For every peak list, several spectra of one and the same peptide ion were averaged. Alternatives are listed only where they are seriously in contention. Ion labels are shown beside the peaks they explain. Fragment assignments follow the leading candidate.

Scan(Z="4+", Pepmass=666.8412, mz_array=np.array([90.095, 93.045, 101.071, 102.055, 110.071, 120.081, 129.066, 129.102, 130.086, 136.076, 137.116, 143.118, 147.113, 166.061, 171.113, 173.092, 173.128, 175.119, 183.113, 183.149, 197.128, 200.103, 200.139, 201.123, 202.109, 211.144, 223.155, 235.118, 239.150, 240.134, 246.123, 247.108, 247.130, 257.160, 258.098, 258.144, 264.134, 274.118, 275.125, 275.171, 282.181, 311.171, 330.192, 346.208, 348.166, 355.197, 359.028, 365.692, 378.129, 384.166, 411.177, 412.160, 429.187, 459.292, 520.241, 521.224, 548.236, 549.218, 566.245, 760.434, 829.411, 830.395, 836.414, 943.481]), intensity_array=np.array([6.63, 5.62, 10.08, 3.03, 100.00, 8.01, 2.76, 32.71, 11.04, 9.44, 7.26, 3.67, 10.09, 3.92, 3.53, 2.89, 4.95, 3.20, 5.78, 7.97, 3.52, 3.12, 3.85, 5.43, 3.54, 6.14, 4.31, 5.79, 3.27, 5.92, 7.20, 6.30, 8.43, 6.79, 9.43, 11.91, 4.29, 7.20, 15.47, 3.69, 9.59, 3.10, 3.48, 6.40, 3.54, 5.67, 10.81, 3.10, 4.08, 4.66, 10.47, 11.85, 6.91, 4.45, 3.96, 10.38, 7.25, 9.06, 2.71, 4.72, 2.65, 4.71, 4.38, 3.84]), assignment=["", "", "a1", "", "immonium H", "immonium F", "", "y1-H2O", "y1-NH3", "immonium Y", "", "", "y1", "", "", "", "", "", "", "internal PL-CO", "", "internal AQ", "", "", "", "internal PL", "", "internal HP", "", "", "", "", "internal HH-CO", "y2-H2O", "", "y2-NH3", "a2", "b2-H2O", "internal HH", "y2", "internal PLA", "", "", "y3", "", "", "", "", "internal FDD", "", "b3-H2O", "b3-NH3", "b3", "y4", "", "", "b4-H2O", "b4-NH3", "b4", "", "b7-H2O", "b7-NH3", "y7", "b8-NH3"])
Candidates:
* QYHHPLAIHLDHHTKFDDIAQK (confidence 90%)
Monoisotopic mass: 2663.3357 Da
Intensity explained: 69%
Bond coverage: 7 of 21
Protein: D-tagatose-1,6-bisphosphate aldolase subunit GatY (gatY, P0C8J6)
Protein positions: 72-93
Organism: Escherichia coli

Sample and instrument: Taxon: Escherichia coli. Fragmentation type: HCD.